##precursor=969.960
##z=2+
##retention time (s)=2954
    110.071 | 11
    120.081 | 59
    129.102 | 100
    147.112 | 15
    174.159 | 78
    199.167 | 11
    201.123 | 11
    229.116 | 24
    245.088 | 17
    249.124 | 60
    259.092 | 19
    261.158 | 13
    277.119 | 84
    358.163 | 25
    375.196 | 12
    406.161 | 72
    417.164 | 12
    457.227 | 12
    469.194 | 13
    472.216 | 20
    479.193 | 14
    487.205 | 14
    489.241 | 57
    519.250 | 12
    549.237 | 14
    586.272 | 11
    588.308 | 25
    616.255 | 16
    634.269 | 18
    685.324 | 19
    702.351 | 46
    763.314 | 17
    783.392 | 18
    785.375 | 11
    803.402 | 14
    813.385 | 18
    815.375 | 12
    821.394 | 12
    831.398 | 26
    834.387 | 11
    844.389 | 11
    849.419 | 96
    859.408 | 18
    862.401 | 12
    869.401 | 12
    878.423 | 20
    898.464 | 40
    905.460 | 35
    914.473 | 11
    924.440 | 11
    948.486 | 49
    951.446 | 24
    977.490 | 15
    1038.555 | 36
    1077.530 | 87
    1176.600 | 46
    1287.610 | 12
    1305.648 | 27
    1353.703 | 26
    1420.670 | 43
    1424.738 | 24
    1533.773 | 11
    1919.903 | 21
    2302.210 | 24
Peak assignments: y1+ +K 147.112, y2+ +N 261.158, y3+ +N 375.196, y4+ +N 489.241, y5+ +V 588.308, y6+ +N 702.351, y7+ +F 849.419, y8+ +V 948.486, y9+ +E 1077.530, y10+ +V 1176.600, y11+ +E 1305.648, y12+ +D 1420.670, y13+ +L 1533.773, b2+ +FE 277.119, b3+ +E 406.161, b4+ +L 519.250, b5+ +D 634.269, b6+ +E 763.314, y1-H2O+ 129.102, y4-NH3+ 472.216, y6-NH3+ 685.324, y11-H2O+ 1287.610, b5-H2O+ 616.255, a2+ 249.124, int(LD-CO) 201.123, int(LD) 229.116, int(EE) 259.092, int(ELD) 358.163, int(LDEV) 457.227, int(EELD) 487.205, F immonium 120.081
Best match: FEELDEVEVFNVNNNK
Assignment confidence: 99%
Modifications: none | Formula: C85H127N21O31 | Theoretical neutral mass: 1937.9007 Da | Bond coverage: 14 of 15 | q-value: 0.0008 | Residues the ladder does not order: F1-E2

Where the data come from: The protein sample was treated with trypsin for digestion.